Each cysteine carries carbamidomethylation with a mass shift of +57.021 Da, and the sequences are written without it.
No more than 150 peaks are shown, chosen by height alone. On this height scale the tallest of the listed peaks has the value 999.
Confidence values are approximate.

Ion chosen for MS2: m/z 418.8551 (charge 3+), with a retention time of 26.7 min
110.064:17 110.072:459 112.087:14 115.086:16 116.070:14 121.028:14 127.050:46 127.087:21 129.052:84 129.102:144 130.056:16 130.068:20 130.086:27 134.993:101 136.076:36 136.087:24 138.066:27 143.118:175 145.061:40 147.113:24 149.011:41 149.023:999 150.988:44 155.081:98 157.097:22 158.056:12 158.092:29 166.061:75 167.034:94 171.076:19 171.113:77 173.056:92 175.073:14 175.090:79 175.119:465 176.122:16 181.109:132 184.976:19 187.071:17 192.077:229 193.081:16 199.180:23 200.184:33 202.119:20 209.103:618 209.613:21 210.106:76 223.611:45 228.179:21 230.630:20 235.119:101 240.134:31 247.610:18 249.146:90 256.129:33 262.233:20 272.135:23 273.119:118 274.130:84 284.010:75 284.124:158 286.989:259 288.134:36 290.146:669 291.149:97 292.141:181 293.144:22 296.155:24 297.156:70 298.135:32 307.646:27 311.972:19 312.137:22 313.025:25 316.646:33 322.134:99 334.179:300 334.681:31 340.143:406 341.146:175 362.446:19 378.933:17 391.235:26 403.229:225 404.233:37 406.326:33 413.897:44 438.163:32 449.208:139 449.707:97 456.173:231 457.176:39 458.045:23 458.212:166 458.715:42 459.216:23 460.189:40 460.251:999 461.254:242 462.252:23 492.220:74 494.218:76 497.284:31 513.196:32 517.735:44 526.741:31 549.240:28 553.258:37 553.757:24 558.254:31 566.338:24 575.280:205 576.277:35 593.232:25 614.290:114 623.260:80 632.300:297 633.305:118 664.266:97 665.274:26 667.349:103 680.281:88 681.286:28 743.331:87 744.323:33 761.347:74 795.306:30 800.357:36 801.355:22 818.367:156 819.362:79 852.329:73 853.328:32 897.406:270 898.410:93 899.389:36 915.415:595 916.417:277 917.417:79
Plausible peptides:
#1 MAHPGEGDGLDR (0.99)
Chemical formula: C50H79N17O19S
Error: -1.9 ppm
Source protein: Golgin subfamily A member 2 (GOLGA2, Q08379)
Location: 692-703
Peak labels:
ion	m/z
H immonium	110.072
R-NH3 immonium	112.087
int. PG-CO	127.087
int. GL-CO	143.118
int. GD-CO	145.061
int. PG	155.081
y1-NH3	158.092
int. GL	171.113
int. GD	173.056
a2	175.090
y1	175.119
y1 13C	176.122
int. AH-CO	181.109
int. GE	187.071
y3++	202.119
int. AH	209.103
int. AH 13C	210.106
y4++	230.630
int. HP	235.119
b5++	247.610
y2-H2O	272.135
y2-NH3	273.119
int. PGE	284.124
y2	290.146
y2 13C	291.149
int. HPG	292.141
int. HPG 13C	293.144
y6-H2O++	307.646
b6++	312.137
b3-H2O	322.134
b3	340.143
int. PGEG	341.146
y3	403.229
y3 13C	404.233
y9-H2O++	449.208
y9-H2O++ 13C	449.707
int. PGEGD	456.173
int. PGEGD 13C	457.176
y9++	458.212
y9++ 13C	458.715
y9++ 13C2	459.216
y4	460.251
y4 13C	461.254
b5	494.218
int. PGEGDG	513.196
y10-H2O++	517.735
y10++	526.741
y11-H2O++	553.258
y11-H2O++ 13C	553.757
y5-NH3	558.254
y5	575.280
y6-H2O	614.290
b6	623.260
y6	632.300
y6 13C	633.305
b7	680.281
b7 13C	681.286
y7-H2O	743.331
y7-NH3	744.323
y7	761.347
b8	795.306
y8-H2O	800.357
y8-H2O 13C	801.355
y8	818.367
b9	852.329
b9 13C	853.328
y9-H2O	897.406
y9-H2O 13C	898.410
y9	915.415
y9 13C	916.417
y9 13C2	917.417

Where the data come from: Origin (species): Homo sapiens. For these spectra the fragmentation method was HCD.